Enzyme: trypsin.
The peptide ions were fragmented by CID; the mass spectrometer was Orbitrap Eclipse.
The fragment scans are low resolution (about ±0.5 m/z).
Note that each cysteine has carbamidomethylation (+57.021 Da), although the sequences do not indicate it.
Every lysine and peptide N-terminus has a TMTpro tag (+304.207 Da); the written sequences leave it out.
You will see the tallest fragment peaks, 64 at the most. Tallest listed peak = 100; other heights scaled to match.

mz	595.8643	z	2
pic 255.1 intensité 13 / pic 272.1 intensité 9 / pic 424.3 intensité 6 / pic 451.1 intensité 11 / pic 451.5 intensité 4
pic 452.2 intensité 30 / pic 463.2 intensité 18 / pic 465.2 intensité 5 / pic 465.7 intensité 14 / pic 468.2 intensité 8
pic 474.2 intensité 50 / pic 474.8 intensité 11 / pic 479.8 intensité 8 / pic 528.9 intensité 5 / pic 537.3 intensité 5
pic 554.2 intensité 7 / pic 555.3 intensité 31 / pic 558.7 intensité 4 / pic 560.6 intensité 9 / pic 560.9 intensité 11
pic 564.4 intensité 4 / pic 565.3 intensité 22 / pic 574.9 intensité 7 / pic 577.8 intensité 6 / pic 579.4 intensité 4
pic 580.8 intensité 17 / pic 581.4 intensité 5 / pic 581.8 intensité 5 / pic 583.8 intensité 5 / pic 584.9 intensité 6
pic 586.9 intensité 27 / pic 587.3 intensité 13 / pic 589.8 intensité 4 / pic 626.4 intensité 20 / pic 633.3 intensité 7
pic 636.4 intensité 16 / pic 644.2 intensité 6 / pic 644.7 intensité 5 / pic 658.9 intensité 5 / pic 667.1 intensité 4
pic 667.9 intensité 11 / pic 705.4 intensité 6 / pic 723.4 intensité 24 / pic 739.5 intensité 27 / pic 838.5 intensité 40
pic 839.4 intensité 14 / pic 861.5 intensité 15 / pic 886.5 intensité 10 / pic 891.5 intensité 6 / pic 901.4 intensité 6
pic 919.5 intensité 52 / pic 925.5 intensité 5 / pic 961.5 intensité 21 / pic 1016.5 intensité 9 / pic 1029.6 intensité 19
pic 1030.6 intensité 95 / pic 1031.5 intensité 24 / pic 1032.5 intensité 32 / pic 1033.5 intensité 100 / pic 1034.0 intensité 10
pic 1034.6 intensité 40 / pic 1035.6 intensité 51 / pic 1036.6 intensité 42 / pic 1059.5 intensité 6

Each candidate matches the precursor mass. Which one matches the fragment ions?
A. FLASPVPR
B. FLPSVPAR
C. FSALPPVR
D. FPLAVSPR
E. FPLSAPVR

Best fit: A
Ion types: b and y; matched: 11 for A, 6 for B, 6 for C, 6 for D and 4 for E.

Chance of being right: 0.99
Ion assignments: 272.1 [y2], 468.2 [y4], 555.3 [y5], 626.4 [y6], 739.5 [y7], 452.2 [b1], 565.3 [b2], 636.4 [b3], 723.4 [b4], 919.5 [b6], 1016.5 [b7], 255.1 [y2-NH3], 705.4 [b4-H2O], 901.4 [b6-H2O], 424.3 [a1], 891.5 [a6], 586.9 [prec-H2O²⁺]